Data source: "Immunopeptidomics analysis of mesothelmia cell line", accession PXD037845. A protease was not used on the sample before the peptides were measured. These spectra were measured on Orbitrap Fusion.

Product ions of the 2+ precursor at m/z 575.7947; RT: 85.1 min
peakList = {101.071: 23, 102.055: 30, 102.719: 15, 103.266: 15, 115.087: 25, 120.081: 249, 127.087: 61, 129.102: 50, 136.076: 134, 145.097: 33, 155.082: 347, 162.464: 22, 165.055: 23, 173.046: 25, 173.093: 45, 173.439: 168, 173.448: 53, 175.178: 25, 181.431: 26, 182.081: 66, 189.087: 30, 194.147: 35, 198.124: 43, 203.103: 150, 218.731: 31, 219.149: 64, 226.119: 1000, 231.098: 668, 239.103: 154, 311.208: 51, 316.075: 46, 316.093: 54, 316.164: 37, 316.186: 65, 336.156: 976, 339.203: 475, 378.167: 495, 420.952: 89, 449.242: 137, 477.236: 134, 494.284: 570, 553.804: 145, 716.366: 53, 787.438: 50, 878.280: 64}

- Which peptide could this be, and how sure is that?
  TEFVPQIPGY, firm

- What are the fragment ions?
  * 226.12 = internal PQ
* 336.16 = y3+
* 231.10 = b2+
* 378.17 = b3+
* 339.20 = internal PQI
* 155.08 = internal PG
* 120.08 = imm(F)
* 239.10 = y2+
* 203.10 = a2+
* 449.24 = y4+
* 477.24 = b4+
* 136.08 = imm(Y)
* 182.08 = y1+
* 127.09 = internal PG-CO
* 198.12 = internal PQ-CO
* 102.06 = imm(E)
* 101.07 = imm(Q)

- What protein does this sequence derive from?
  Retrotransposon-derived protein PEG10 (PEG10, Q86TG7), residues 627 to 636.

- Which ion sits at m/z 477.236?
  At m/z 477.236 the ion is b4+, which denotes the first 4 residues (TEFV), charge 1+.